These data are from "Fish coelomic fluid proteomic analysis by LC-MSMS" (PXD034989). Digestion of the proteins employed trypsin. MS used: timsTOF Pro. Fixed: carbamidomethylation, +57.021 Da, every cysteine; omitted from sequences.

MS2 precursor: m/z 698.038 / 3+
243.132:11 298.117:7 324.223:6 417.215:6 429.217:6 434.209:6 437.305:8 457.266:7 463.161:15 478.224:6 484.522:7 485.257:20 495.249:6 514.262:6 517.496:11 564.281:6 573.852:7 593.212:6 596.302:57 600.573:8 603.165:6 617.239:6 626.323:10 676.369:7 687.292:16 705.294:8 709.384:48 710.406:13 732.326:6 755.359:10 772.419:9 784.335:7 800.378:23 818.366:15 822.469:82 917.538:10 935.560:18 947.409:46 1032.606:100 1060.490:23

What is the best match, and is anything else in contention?
LELEWEM(+15.99)LPILITNYAK
Confidence: almost certain

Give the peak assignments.
* 243.132 = b(2)
* 457.266 = a(4)
* 463.161 = int. WEM(+15.99)
* 478.224 = y(4)-NH3
* 485.257 = b(4)
* 495.249 = y(4)
* 596.302 = y(5)
* 709.384 = y(6)
* 800.378 = b(6)
* 822.469 = y(7)
* 917.538 = y(8)-H2O
* 935.560 = y(8)
* 947.409 = b(7)
* 1032.606 = y(9)
* 1060.490 = b(8)